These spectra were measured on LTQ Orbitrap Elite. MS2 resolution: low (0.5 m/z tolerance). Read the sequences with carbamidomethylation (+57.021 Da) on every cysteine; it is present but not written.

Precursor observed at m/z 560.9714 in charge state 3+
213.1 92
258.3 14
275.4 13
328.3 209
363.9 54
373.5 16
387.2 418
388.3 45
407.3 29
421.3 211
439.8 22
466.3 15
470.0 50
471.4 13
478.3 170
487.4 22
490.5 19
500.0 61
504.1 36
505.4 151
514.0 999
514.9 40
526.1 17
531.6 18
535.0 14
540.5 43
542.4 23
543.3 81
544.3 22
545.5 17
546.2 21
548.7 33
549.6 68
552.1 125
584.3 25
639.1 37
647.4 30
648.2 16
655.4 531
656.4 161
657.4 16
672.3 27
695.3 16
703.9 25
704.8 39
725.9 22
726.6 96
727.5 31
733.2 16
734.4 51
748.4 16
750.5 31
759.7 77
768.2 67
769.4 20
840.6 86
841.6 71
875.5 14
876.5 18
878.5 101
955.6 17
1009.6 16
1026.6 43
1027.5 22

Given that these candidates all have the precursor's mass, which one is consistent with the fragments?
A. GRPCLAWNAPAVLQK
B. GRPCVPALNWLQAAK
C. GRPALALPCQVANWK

Choose A, GRPCLAWNAPAVLQK. b and y ions with a match: 21 for A, 3 for B and 4 for C.

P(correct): 99%
Matched peaks: {"y4": 487.4, "y7": 726.6, "y7^2": 363.9, "y8": 840.6, "y10^2": 549.6, "y13^2": 734.4, "b5": 584.3, "b8^2": 478.3, "b12^2": 647.4, "b13^2": 703.9, "b6^2 or y6^2": 328.3, "b9^2 or y9^2": 514.0, "b6 or y6": 655.4, "y7 M+1": 727.5}